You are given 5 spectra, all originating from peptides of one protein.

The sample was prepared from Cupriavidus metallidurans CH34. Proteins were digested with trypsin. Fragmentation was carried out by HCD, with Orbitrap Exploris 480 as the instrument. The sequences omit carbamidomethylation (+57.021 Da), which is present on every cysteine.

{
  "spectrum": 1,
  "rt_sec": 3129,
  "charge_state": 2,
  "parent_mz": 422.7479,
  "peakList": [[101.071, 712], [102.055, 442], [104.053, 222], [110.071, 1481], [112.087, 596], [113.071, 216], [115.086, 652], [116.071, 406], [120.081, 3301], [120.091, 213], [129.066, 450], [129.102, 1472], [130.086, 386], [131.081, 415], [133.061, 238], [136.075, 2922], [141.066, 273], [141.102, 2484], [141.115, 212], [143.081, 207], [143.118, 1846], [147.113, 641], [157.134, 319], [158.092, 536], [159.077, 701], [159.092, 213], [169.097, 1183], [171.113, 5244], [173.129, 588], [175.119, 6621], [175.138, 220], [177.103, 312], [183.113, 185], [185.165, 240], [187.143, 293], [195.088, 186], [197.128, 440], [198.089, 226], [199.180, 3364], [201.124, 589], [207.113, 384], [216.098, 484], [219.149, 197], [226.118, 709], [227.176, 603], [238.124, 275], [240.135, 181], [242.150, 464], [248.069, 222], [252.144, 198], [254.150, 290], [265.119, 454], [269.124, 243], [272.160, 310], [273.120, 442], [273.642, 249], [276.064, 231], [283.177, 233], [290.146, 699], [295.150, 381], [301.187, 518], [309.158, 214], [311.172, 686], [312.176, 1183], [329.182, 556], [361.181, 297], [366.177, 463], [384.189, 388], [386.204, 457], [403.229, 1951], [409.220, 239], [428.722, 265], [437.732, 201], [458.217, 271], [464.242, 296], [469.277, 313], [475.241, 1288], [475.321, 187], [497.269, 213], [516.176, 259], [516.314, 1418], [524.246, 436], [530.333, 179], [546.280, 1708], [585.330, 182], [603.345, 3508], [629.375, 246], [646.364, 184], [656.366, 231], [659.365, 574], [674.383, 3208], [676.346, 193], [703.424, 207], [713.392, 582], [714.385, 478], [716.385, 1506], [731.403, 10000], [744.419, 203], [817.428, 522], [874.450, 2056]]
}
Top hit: LGASLLDR
Estimated confidence: 99%
Fragment assignments: y_7 731.403, y_1 175.119, b_2 171.113, y_5 603.345, y_6 674.383, y_3 403.229, a_2 143.118, y_4 516.314, int GA-CO 101.071, int AS 159.077, y_2 290.146, b_4-H2O 311.172, imm(R-NH3) 112.087, int SL 201.124, int SL-CO 173.129, y_7-H2O 713.392, b_4 329.182, y_1-NH3 158.092, a_4 301.187, int GAS 216.098, b_3 242.150, y_3-NH3 386.204, int GA 129.066, y_2-NH3 273.120, int AS-CO 131.081, int ASL 272.160, int ASL-H2O 254.150, int AS-H2O 141.066, y_6-H2O 656.366, int GAS-H2O 198.089, int SL-H2O 183.113, y_5-H2O 585.330
Apparently also in the isolation window: LIPAGTGLAYHR, 3+, precursor 423.58. Ions: b_2 227.176, y_2 312.176, y_3 475.241, y_4 546.280, y_5 659.365, y_6 716.385, y_7 817.428, y_8 874.450

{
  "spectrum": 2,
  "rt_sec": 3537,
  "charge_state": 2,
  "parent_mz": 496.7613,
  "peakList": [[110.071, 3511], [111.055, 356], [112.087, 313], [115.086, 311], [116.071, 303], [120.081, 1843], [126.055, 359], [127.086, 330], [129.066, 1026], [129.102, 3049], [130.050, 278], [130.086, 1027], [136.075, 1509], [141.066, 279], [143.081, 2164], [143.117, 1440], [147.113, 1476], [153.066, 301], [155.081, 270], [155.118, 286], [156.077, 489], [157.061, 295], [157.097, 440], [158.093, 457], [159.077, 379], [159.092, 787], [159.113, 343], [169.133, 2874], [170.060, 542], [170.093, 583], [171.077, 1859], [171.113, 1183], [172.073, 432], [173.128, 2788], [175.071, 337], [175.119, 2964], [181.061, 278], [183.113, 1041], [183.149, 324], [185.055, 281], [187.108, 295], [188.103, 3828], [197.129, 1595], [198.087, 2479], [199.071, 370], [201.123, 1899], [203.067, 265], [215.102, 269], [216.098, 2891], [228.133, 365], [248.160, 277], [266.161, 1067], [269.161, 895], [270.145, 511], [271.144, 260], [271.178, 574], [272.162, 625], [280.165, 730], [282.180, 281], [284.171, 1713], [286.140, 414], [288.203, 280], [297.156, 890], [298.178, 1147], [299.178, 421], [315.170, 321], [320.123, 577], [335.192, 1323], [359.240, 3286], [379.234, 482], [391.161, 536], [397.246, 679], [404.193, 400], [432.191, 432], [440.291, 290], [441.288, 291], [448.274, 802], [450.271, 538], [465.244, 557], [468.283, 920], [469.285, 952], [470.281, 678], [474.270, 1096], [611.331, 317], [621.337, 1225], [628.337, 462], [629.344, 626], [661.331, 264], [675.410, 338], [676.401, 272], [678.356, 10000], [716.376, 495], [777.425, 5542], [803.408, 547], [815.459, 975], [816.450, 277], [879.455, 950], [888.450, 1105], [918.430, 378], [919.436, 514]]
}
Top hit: NTVGFDALR
Estimated confidence: 99%
Fragment assignments: y_6 678.356, y_7 777.425, a_2 188.103, y_3 359.240, y_1 175.119, b_2 216.098, b_2-H2O 198.087, imm(F) 120.081, y_5 621.337, y_4 474.270, b_3-H2O 297.156, int GFD 320.123, y_2-NH3 271.178, int GFDA 391.161, y_1-NH3 158.093, b_2-NH3 199.071, b_3 315.170, imm(R-NH3) 112.087, y_2 288.203, y_6-NH3 661.331
Apparently also in the isolation window: LGM(+15.99)NIISTK, 2+, precursor 496.78. Ions: y_1 147.113, b_2 171.113, y_2 248.160, y_3 335.192, b_4 432.191, y_4 448.274, y_8 879.455

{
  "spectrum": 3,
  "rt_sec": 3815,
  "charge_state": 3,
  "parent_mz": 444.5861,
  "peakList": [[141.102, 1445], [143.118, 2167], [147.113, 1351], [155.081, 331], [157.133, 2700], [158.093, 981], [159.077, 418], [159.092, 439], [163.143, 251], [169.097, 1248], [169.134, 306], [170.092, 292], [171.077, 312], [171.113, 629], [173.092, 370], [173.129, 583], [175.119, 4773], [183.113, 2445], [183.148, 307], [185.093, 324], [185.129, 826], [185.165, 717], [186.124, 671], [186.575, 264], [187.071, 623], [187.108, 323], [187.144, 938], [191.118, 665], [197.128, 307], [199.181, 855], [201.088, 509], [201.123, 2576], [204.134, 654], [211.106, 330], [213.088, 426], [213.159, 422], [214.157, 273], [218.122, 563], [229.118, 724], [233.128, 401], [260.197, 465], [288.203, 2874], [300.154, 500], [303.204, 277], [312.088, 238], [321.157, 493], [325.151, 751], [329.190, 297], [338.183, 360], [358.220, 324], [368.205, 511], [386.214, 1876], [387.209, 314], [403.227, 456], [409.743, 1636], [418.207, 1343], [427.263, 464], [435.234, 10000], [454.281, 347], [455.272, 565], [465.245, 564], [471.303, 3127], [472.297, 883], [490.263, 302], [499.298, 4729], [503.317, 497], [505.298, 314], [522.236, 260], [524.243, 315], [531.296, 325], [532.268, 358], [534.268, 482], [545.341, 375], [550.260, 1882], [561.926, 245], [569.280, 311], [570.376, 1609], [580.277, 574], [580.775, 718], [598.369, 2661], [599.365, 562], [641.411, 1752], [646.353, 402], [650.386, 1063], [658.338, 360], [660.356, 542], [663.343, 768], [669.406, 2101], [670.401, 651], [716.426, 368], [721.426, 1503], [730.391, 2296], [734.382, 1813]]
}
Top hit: RGATLVAIDPYR
Estimated confidence: 99%
Fragment assignments: y_3 435.234, y_1 175.119, b_5 499.298, a_5 471.303, b_6 598.369, b_7 669.406, y_4 550.260, b_4 386.214, y_6 734.382, a_7 641.411, a_6 570.376, y_3-NH3 418.207, y_1-NH3 158.093, y_5 663.343, y_3++ 218.122, b_4-H2O 368.205, int AID 300.154, y_2-NH3 321.157, y_2 338.183, a_4 358.220
Apparently also in the isolation window: APAFSLVGK, 2+, precursor 445.26. Ions: y_1 147.113, b_2 169.097, y_2 204.134, y_3 303.204, y_5 503.317, y_6 650.386, y_7 721.426

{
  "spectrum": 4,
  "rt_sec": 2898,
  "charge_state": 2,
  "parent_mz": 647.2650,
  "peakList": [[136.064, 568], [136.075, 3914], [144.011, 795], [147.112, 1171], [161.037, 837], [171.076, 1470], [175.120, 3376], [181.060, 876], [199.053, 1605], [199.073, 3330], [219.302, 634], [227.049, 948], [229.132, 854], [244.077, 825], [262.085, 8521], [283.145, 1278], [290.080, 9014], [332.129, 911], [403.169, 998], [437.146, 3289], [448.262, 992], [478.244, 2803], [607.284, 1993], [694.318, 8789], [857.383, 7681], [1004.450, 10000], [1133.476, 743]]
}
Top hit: CEFYSETMAR
Estimated confidence: 99%
Fragment assignments: y_8 1004.450, b_2 290.080, y_6 694.318, a_2 262.085, y_7 857.383, imm(Y) 136.075, y_1 175.120, b_3 437.146, y_4 478.244, y_5 607.284, y_2-NH3 229.132

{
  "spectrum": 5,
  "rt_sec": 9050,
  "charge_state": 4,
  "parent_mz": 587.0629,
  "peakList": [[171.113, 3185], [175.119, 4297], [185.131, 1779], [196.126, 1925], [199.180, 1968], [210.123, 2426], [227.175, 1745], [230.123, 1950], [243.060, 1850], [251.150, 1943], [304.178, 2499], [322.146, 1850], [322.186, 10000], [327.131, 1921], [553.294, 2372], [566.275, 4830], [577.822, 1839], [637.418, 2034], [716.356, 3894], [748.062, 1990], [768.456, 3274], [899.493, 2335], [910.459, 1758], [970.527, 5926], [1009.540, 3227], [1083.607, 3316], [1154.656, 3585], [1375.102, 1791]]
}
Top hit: HIAPM(+15.99)PGTDAALALAMMHVLIR
Estimated confidence: 99%
Fragment assignments: b_3 322.186, y_8 970.527, b_5 566.275, y_1 175.119, y_10 1154.656, y_9 1083.607, y_6 768.456, b_3-H2O 304.178, b_4++ 210.123, y_7 899.493, y_5 637.418, int LI-CO 199.180, b_2 251.150, y_10++ 577.822, int LI 227.175

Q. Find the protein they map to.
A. Molybdopterin oxidoreductase (Rmet_3151, Q1LIK3).

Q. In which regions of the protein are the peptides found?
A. LGASLLDR (129-136), RGATLVAIDPYR (192-203), HIAPMPGTDAALALAMMHVLIR (213-234), NTVGFDALR (246-254), CEFYSETMAR (541-550).

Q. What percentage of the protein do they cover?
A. They account for 61 of the protein's 701 residues (9%).